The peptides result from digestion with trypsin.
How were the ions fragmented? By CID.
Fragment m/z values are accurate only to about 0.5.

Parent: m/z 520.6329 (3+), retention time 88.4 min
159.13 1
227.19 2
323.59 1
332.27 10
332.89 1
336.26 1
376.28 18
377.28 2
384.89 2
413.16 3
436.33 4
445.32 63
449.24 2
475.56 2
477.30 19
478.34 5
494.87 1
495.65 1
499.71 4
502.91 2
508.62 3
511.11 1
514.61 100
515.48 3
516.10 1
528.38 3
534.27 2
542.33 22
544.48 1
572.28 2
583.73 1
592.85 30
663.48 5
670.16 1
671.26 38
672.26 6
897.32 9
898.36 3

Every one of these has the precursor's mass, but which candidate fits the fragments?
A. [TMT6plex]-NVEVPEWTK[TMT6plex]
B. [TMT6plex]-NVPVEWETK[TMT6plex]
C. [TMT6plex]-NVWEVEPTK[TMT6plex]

Option A: [TMT6plex]-NVEVPEWTK[TMT6plex].

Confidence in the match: 99%
Ion assignments: precursor-H2O^3 at 514.61, y(5)^2 at 445.32, b(4) at 671.26, b(8)^2 at 592.85, b(7)^2 at 542.33, y(2) at 477.30, y(1) at 376.28, y(3)^2 at 332.27, b(6) at 897.32, b(4) isotope at 672.26, y(2) isotope at 478.34, y(3) at 663.48, y(5)-H2O^2 at 436.33, b(6) isotope at 898.36, b(6)^2 at 449.24, b(5)^2 at 384.89, b(3) at 572.28, y(1) isotope at 377.28